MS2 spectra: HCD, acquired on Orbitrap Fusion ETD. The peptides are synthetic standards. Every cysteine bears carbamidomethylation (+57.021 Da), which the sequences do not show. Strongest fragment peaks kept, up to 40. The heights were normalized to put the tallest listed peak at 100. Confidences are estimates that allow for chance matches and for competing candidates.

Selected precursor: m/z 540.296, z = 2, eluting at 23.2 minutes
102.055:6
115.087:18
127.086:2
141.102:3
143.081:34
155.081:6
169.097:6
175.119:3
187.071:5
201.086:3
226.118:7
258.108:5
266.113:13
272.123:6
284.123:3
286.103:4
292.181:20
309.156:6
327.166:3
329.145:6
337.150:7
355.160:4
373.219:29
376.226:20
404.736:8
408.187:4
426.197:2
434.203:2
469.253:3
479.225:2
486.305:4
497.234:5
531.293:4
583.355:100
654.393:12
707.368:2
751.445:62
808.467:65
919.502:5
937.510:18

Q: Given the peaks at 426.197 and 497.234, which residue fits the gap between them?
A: A difference of 71.037 is observed; it matches alanine (A), residue mass 71.037.

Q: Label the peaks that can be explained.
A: [(175.119, "y1 +R"), (373.219, "y3 +PT"), (486.305, "y4 +L"), (583.355, "y5 +P"), (292.181, "y5++"), (654.393, "y6 +A"), (751.445, "y7 +P"), (376.226, "y7++"), (808.467, "y8 +G"), (404.736, "y8++"), (937.510, "y9 +E"), (469.253, "y9++"), (143.081, "b2 +AA"), (272.123, "b3 +E"), (329.145, "b4 +G"), (426.197, "b5 +P"), (497.234, "b6 +A"), (707.368, "b8 +PL"), (919.502, "y9-H2O"), (408.187, "b5-H2O"), (479.225, "b6-H2O"), (115.087, "a2"), (531.293, "precursor-H2O++"), (127.086, "GP-CO internal"), (141.102, "PA-CO internal"), (155.081, "GP internal"), (169.097, "PA internal"), (187.071, "EG internal"), (201.086, "AE internal"), (226.118, "GPA internal"), (258.108, "AEG internal"), (266.113, "EGP-H2O internal"), (284.123, "EGP internal"), (355.160, "AEGP internal"), (102.055, "E immonium")]

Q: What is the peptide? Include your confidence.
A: AAEGPAPLPTR
P(correct): 0.99

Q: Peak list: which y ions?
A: y1, y3, y4, y5, y6, y7, y8 and y9.

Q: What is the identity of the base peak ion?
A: mz=583.355; ion=y5; description=the last 5 residues (PLPTR), charge 1+